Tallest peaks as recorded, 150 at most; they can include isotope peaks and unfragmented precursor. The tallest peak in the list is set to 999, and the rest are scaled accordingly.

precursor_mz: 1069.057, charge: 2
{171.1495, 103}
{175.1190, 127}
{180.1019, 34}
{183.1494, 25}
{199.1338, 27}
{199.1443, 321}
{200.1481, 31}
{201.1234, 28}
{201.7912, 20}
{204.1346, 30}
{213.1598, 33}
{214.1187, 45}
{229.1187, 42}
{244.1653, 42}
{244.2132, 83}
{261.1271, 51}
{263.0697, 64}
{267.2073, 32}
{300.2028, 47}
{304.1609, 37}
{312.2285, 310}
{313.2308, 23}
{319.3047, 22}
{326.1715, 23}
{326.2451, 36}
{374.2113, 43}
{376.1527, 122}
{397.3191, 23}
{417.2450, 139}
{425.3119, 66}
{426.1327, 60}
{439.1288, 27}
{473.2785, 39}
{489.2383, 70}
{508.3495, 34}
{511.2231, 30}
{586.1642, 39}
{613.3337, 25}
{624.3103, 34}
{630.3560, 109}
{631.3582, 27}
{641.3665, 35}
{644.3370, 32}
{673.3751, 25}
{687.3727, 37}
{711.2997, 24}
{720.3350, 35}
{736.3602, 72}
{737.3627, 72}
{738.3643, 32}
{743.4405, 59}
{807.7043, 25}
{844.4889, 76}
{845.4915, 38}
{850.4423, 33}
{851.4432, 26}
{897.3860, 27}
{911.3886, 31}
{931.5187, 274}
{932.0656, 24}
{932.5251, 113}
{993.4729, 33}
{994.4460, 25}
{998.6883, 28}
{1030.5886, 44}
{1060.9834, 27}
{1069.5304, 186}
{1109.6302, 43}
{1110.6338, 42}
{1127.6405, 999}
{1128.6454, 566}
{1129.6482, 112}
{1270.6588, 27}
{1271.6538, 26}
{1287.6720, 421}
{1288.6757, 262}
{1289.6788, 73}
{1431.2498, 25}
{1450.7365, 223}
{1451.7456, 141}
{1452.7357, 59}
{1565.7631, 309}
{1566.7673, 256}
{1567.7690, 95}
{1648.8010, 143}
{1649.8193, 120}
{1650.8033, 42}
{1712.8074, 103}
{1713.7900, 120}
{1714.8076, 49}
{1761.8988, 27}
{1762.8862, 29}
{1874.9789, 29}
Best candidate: VVLLM(+15.99)DYC(+57.02)PVSTINVLER
Assignment confidence: near certain
Modifications: oxidation on M5 and carbamidomethylation on C8
Theoretical neutral mass: 2136.0959 Da
Cleavages seen: 15 of 17
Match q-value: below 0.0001
Observed mass: 2136.099 Da
Residues the ladder does not order: N14-V15
Assigned peaks: 175.1190 y1, 304.1609 y2, 417.2450 y3, 630.3560 y5, 743.4405 y6, 844.4889 y7, 931.5187 y8, 1030.5886 y9, 1127.6405 y10, 1287.6720 y11, 644.3370 y11++, 1450.7365 y12, 1565.7631 y13, 1712.8074 y14, 199.1443 b2, 312.2285 b3, 425.3119 b4, 687.3727 b6, 850.4423 b7, 613.3337 y5-NH3, 1109.6302 y10-H2O, 1648.8010 y14-CH4SO, 1874.9789 y16-CH4SO, 508.3495 b5-CH4SO, 171.1495 a2, 397.3191 a4, 213.1598 int VL, 214.1187 int NV, 261.1271 int LM(+15.99), 263.0697 int M(+15.99)D, 326.2451 int VLL, 374.2113 int LLM(+15.99), 376.1527 int LM(+15.99)D, 426.1327 int M(+15.99)DY, 439.1288 int DYC(+57.02), 473.2785 int VLLM(+15.99), 489.2383 int LLM(+15.99)D, 586.1642 int M(+15.99)DYC(+57.02), 200.1481 b2 isotope, 313.2308 b3 isotope, 631.3582 y5 isotope, 845.4915 y7 isotope, 851.4432 b7 isotope, 932.5251 y8 isotope, 1110.6338 y10-H2O isotope, 1128.6454 y10 isotope, 1129.6482 y10 2nd isotope, 1288.6757 y11 isotope, 1289.6788 y11 2nd isotope, 1451.7456 y12 isotope, 1566.7673 y13 isotope, 1567.7690 y13 2nd isotope

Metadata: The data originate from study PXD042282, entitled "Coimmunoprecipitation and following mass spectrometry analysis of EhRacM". The material is from Entamoeba histolytica HM-1:IMSS. Proteins were subjected to digestion with trypsin. The data come from Orbitrap Fusion Lumos.